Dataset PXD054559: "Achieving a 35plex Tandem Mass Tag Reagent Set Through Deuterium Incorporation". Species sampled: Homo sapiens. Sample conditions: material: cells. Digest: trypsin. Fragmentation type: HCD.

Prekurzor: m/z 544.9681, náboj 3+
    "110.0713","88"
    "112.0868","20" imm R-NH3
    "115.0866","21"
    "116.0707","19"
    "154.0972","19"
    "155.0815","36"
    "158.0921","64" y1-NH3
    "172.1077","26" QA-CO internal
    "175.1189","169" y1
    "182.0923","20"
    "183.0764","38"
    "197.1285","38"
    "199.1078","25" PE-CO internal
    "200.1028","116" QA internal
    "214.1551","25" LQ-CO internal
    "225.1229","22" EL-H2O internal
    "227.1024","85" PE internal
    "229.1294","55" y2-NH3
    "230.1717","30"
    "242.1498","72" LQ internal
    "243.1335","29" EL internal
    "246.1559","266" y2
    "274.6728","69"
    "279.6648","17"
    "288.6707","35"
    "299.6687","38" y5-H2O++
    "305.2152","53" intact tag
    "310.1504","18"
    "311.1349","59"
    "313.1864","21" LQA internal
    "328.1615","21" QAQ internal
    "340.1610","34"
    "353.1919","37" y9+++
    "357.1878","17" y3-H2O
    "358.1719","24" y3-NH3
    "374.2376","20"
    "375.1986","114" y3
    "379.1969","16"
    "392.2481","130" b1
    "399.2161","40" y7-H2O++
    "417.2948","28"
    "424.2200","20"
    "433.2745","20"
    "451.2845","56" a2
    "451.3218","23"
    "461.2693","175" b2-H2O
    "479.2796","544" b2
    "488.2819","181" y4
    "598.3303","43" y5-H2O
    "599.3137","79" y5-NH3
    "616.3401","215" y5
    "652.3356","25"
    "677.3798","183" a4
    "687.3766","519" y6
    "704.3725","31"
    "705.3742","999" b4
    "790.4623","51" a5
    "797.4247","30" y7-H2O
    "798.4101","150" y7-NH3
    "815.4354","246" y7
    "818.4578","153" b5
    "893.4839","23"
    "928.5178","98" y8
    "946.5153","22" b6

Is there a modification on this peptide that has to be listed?
Yes. Modification(s): a TMTpro tag on the N-terminus.

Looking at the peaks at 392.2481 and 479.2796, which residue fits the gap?
A residue mass of 87.0320, that of serine (S), matches the observed gap of 87.0315.

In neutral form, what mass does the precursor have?
With 1.00728 as the proton mass, (m/z − 1.00728) × 3 = 1631.882 Da.

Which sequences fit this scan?
(+304.21)-SSPELQAQIEAR
Estimated confidence: 0.99